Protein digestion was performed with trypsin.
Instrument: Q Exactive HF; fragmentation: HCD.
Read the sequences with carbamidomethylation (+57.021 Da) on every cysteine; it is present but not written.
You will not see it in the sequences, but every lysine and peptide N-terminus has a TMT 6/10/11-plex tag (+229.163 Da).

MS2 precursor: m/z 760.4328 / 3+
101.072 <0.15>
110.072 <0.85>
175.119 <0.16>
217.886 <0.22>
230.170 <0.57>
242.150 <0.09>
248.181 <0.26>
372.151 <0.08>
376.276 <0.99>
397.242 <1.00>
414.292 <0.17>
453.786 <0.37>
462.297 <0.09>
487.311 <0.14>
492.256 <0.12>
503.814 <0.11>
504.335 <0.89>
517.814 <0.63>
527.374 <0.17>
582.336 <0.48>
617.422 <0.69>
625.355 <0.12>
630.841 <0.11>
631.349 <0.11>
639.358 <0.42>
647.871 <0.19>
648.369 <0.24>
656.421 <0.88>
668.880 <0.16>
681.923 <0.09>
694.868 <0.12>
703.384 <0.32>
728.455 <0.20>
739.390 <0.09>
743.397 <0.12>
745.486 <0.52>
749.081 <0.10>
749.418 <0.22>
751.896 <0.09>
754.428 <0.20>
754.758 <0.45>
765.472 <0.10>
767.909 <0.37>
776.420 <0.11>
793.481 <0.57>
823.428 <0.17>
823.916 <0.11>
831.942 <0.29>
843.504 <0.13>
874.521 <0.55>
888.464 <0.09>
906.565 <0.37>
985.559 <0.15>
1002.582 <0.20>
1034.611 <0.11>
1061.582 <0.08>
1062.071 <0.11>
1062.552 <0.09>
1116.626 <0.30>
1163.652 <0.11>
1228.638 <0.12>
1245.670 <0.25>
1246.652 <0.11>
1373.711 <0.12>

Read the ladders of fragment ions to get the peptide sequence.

At charge 3+, a precursor m/z of 760.4328 gives a neutral mass of 2278.277 Da.

y series from the C-terminal end, starting value H2O + H+ (19.018):
y1 376.276: +357.258 = K(+229.16)
y2 504.335: +128.059 = Q
y3 617.422: +113.087 = L/I
y4 745.486: +128.064 = Q
y5 874.521: +129.035 = E
y6 1002.582: +128.061 = Q
y7 1116.626: +114.044 = N
y8 1245.670: +129.044 = E
y9 1373.711: +128.041 = Q
From the last y ion to the whole peptide (MH+): 905.57 = a gap of unknown composition

b series, reading in from the N-terminus, initial value a proton (1.007):
b2 414.292: +413.285 = a gap, perhaps A + L/I, after taking off the terminal +229.16
b3 527.374: +113.082 = L/I
b4 656.421: +129.047 = E
b5 793.481: +137.060 = H
b6 906.565: +113.084 = L/I
b7 1034.611: +128.046 = Q
b8 1163.652: +129.041 = E

Partial sequence: <413.285>LEHLQENQEQLQK. Mass does not tell L from I, so L stands for either.

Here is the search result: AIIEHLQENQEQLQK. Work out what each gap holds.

- [+229.1629]-AI: calculated 413.284, observed 413.285
Its calculated mass is 2278.269 Da, and the precursor gives 2278.277.

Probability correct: 0.99
Fragment matches: 376.28 y1, 504.34 y2, 617.42 y3, 745.49 y4, 874.52 y5, 1002.58 y6, 1116.63 y7, 1245.67 y8, 1373.71 y9, 414.29 b2, 527.37 b3, 656.42 b4, 793.48 b5, 397.24 b5++, 906.57 b6, 453.79 b6++, 1034.61 b7, 517.81 b7++, 1163.65 b8, 582.34 b8++, 639.36 b9++, 703.38 b10++, 767.91 b11++, 831.94 b12++, 487.31 y2-NH3, 728.46 y4-NH3, 985.56 y6-NH3, 1228.64 y8-NH3, 630.84 b9-NH3++, 694.87 b10-NH3++, 823.43 b12-NH3++, 754.43 p-H2O+++, 754.76 p-NH3+++, 242.15 LQ internal, 372.15 QEN internal, 101.07 Q immonium, 110.07 H immonium, 230.17 cleaved tag